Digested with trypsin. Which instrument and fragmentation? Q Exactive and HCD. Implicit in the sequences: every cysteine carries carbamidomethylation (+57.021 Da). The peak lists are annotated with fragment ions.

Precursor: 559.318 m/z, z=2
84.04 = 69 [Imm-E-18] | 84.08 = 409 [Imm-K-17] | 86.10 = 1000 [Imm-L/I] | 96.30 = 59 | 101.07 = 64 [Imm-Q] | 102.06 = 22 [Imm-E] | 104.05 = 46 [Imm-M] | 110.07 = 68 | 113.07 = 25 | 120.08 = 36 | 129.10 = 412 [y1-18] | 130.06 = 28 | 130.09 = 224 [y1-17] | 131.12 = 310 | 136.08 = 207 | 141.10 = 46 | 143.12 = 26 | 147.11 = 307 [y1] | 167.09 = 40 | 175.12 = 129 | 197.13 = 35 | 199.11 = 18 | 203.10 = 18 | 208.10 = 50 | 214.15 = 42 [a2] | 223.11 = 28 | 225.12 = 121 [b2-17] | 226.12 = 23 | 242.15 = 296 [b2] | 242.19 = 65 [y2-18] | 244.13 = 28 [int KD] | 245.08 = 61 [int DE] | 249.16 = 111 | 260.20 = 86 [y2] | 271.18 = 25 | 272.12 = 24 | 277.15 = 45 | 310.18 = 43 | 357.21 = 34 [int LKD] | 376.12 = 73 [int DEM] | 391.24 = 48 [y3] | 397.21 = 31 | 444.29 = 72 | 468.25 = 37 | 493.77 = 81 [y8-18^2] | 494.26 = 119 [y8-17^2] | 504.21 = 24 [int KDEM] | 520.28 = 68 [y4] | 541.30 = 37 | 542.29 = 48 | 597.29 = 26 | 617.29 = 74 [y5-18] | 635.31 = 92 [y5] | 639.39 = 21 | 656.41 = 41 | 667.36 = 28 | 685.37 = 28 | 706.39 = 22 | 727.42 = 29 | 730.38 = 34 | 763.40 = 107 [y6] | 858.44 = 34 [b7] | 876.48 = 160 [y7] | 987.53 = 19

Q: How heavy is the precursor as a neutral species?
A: The neutral mass is 1116.621 Da, from (m/z − 1.00728) × 2.

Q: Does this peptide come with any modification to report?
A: Modifications to report: none.

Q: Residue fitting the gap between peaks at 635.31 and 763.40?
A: The residue mass of lysine (K) is 128.09, which matches the gap of 128.09.

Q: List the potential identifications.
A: LQLKDEMLK (very high, 99%)

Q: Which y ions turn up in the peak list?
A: y1, y2, y3, y4, y5, y6 and y7.

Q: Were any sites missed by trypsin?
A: Missed cleavage count: 1; located after K4.

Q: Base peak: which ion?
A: The ion observed at m/z 86.10 is Imm-L/I. It represents the immonium ion of leucine or isoleucine.